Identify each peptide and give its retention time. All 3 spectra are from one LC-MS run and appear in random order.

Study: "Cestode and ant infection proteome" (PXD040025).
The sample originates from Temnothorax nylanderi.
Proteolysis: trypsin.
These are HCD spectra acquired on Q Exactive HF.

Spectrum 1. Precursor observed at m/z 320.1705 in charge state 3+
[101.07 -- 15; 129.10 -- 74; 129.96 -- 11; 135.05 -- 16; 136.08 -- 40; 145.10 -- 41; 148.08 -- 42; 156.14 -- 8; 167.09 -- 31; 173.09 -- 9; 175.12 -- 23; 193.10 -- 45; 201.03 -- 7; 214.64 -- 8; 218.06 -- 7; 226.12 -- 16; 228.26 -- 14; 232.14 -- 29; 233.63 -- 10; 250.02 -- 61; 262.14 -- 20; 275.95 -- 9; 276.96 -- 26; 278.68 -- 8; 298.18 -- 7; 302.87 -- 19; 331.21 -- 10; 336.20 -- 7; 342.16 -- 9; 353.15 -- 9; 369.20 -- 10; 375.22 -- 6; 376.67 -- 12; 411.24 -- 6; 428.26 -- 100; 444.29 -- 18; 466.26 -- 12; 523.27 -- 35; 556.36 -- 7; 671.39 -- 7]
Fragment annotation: 175.12 y1 | 232.14 y2 | 331.21 y3 | 428.26 y4 | 214.64 y4++ | 556.36 y5 | 278.68 y5++ | 671.39 y6 | 336.20 y6++ | 173.09 b2 | 411.24 y4-NH3 | 145.10 a2
Peptide call: TADDKPVGR
P(correct): 99%
Other candidates: none close
RT: 14.6 min

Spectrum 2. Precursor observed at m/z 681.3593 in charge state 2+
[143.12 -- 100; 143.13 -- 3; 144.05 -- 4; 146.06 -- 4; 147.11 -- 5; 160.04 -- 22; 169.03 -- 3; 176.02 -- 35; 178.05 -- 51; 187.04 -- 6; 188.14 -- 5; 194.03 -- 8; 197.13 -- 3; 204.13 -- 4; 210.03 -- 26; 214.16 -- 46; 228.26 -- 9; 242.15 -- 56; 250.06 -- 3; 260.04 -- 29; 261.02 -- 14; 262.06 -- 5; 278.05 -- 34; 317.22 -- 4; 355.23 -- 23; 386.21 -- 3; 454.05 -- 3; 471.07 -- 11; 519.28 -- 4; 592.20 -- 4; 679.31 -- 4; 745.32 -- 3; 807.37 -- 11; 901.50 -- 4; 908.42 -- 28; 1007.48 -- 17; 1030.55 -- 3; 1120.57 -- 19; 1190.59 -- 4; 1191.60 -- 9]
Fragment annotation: 147.11 y1 | 204.13 y2 | 317.22 y3 | 519.28 y5 | 679.31 y6 | 807.37 y8 | 908.42 y9 | 1007.48 y10 | 1120.57 y11 | 1191.60 y12 | 242.15 b2 | 355.23 b3 | 143.12 a1 | 214.16 a2
Peptide call: [Carbamidomethyl]-IALVTGAC[Carbamidomethyl]SDLGK
P(correct): 85%
Other candidates: none close
RT: 70.0 min

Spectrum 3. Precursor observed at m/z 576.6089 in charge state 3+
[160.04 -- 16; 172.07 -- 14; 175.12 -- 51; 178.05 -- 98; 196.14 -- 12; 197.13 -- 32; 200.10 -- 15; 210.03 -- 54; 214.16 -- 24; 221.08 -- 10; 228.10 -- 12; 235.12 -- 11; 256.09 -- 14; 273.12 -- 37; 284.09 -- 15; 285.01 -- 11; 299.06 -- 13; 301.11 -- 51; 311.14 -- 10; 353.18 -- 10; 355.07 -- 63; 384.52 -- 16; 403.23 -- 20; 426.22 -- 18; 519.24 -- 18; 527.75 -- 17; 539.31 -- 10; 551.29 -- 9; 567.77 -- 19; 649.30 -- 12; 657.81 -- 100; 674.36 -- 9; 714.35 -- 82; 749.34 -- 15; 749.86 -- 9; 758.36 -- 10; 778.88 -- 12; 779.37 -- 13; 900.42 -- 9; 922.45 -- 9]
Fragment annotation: 175.12 y1 | 403.23 y3 | 674.36 y5 | 527.75 y8++ | 657.81 y10++ | 714.35 y11++ | 778.88 y12++ | 172.07 b1 | 301.11 b2 | 900.42 y7-NH3 | 519.24 y8-NH3++ | 567.77 y9-NH3++ | 649.30 y10-NH3++ | 284.09 b2-NH3 | 273.12 a2 | 235.12 internal-PH
Peptide call: [Carbamidomethyl]-NEIYPHQDRDVER
P(correct): 90%
Other candidates: none close
RT: 30.4 min